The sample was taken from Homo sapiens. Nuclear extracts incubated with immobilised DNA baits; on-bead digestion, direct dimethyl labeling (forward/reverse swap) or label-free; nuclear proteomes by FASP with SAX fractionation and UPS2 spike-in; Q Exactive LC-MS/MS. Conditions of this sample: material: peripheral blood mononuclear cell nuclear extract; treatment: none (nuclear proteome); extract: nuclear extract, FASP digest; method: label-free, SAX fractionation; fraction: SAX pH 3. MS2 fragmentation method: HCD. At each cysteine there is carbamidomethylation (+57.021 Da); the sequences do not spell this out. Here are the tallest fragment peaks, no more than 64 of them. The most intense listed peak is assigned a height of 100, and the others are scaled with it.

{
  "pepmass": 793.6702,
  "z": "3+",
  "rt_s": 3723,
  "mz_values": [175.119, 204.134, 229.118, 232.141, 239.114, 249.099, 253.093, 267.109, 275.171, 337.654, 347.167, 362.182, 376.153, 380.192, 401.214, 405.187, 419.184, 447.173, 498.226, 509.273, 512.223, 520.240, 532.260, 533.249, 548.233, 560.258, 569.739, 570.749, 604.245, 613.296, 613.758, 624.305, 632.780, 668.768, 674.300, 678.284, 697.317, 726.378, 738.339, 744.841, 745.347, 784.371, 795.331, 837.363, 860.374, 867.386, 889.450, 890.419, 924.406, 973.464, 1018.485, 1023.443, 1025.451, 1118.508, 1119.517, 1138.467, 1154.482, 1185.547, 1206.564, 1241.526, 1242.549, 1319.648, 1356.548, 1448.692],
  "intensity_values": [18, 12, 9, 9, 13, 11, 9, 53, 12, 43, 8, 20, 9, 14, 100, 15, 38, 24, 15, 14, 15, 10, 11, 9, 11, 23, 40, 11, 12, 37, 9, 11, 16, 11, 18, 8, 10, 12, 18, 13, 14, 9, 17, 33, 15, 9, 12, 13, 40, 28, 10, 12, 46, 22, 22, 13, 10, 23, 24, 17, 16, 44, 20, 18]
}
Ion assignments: 204.134 (y2 +GK), 275.171 (y3 +A), 509.273 (y5 +SF), 624.305 (y6 +D), 738.339 (y7 +N), 867.386 (y8 +E), 924.406 (y9 +G), 1025.451 (y10 +T), 1241.526 (y12 +SE), 1356.548 (y13 +D), 253.093 (b2 +HD), 447.173 (b4 +GH), 560.258 (b5 +I), 674.300 (b6 +N), 337.654 (b6++), 837.363 (b7 +Y), 419.184 (b7++), 1023.443 (b8 +W), 512.223 (b8++), 1138.467 (b9 +D), 569.739 (b9++), 604.245 (b10-H2O++), 668.768 (b11-H2O++), 532.260 (a5)
Likeliest peptide: HDGHINYWDSETGENDSFAGK, probability 99%
Formula: C102H139N29O38 | Error: +2.2 ppm | Bond coverage: 15 of 20 | Protein match: WD repeat-containing protein 1 (WDR1, O75083) | Species: Homo sapiens
Apparently also in the isolation window: HELSTEYIPDPER/2 at m/z 793.38, with 175.119 (y1), 267.109 (b2), 380.192 (b3), 401.214 (y3), 613.296 (y5), 697.317 (b6), 726.378 (y6), 860.374 (b7), 973.464 (b8), 1018.485 (y8), 1185.547 (b10), 1206.564 (y10), 1319.648 (y11), 1448.692 (y12)